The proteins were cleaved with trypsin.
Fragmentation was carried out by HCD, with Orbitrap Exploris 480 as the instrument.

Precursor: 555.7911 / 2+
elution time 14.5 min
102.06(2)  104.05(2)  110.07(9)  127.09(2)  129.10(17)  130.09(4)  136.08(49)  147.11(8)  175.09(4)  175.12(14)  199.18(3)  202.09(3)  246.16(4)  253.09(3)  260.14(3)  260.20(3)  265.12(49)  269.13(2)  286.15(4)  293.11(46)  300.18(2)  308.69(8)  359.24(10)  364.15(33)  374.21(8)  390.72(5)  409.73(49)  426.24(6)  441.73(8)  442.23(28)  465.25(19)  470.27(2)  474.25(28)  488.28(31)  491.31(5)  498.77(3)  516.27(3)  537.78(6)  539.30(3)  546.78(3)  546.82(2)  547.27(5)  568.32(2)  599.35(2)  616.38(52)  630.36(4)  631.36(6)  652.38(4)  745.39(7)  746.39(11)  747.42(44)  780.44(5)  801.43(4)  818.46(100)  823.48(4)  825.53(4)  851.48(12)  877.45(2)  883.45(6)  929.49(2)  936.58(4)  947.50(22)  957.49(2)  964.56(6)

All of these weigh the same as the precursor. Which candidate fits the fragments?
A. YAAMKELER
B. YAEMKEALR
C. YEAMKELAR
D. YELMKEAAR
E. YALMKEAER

Final answer: C, YEAMKELAR. b and y ion matches: 3 for A, 10 for B, 14 for C, 7 for D and 3 for E.

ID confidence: 99%
Fragment matches:
- imm E, 102.06
- imm M, 104.05
- imm Y, 136.08
- y1, 175.12
- y2, 246.16
- MK internal, 260.14
- a2, 265.12
- b2, 293.11
- y5-NH3²⁺, 300.18
- y5²⁺, 308.69
- y3, 359.24
- b3, 364.15
- y6²⁺, 374.21
- y7²⁺, 409.73
- y8-H2O²⁺, 465.25
- y4-H2O, 470.27
- y8²⁺, 474.25
- y4, 488.28
- p-H2O²⁺, 546.78
- y5-NH3, 599.35
- y5, 616.38
- y6, 747.42
- y7-NH3, 801.43
- y7, 818.46
- y8-H2O, 929.49
- y8, 947.50
Another precursor seems to contribute: ERPGVIQAIK (2+), giving y1 147.11, y2 260.20, b2 286.15, b5 539.30, b6 652.38, b7 780.44, y8 825.53, b8 851.48, b9 964.56